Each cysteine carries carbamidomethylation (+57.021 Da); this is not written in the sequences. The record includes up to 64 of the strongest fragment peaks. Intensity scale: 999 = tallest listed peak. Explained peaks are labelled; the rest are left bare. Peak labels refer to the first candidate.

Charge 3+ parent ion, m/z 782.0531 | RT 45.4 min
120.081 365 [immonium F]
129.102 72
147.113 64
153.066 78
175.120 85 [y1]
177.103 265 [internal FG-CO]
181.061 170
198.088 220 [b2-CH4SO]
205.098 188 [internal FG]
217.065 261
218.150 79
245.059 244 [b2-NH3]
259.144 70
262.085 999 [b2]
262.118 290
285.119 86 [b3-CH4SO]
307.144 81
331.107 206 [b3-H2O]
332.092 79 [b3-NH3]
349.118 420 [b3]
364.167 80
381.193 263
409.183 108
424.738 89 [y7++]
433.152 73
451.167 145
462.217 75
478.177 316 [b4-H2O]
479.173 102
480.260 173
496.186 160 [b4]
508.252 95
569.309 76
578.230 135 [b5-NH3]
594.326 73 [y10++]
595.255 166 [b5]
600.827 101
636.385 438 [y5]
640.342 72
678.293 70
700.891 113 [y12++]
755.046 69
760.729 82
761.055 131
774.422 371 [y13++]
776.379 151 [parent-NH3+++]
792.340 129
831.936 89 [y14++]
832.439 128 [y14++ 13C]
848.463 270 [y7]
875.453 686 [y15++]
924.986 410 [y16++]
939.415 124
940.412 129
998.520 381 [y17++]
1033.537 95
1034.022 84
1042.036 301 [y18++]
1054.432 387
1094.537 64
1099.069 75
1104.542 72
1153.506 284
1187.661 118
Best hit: M(ox)NSFVSDFGRPLEPDKVFSR (confidence 0.99)
Modified residues: oxidation on M1; Monoisotopic mass: 2343.1318 Da; Precursor mass error: +2.4 ppm; Intensity explained: 63%; Bond coverage: 11 of 19; Protein: Melanocortin-2 receptor accessory protein 2 (MRAP2, Q96G30); Position in protein: 87-106; Species: Homo sapiens

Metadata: This one is from Homo sapiens. Digestion of the proteins employed trypsin. How were the ions fragmented? By HCD.